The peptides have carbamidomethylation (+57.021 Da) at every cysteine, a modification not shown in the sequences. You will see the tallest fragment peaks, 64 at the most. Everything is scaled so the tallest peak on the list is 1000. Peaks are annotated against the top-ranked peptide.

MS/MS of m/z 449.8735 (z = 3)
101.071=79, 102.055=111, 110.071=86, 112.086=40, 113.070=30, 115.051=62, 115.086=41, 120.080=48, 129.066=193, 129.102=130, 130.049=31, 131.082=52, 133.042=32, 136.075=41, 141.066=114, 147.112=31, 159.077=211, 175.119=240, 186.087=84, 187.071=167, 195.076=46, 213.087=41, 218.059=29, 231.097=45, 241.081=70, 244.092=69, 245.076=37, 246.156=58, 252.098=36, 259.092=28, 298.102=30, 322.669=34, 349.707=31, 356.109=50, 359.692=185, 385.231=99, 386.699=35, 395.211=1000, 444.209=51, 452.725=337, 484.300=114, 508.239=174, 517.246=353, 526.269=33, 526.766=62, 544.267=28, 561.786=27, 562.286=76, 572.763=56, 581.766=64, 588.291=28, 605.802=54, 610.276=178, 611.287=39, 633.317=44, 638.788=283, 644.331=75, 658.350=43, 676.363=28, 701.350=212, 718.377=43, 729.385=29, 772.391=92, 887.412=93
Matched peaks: 175.119 = y1 +R, 246.156 = y2 +A, 718.377 = y6, 359.692 = y6^2+, 395.211 = y7^2+ +A, 452.725 = y8^2+ +D, 517.246 = y9^2+ +E, 581.766 = y10^2+ +E, 610.276 = y11^2+ +G, 638.788 = y12^2+ +G, 129.066 = b2 +AG, 186.087 = b3 +G, 385.231 = y3-NH3, 484.300 = y4-NH3, 644.331 = y5-NH3, 322.669 = y5-NH3^2+, 701.350 = y6-NH3, 772.391 = y7-NH3, 386.699 = y7-NH3^2+, 887.412 = y8-NH3, 444.209 = y8-NH3^2+, 508.239 = y9-H2O^2+, 572.763 = y10-H2O^2+, 101.071 = a2, 115.051 = internal GG, 159.077 = internal GE-CO, 187.071 = internal GE, 218.059 = internal GC, 231.097 = internal EE-CO, 241.081 = internal EE-H2O, 244.092 = internal GGE, 245.076 = internal ED, 259.092 = internal EE, 102.055 = imm. E, 112.086 = imm. R-NH3, 133.042 = imm. C(cam)
Call: AGGEEDAGCVRAR
P(correct): 0.99
Mods: only the fixed ones
Elemental formula: C51H86N20O21S
Precursor mass error: -0.8 ppm
Intensity explained: 79%
Neutral mass: 1346.599 Da
Order not shown by the fragments: G8-R11

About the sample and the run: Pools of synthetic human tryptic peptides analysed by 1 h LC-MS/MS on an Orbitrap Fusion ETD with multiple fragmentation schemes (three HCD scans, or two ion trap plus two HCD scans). Peptides were fragmented with HCD. Material: synthetic peptides.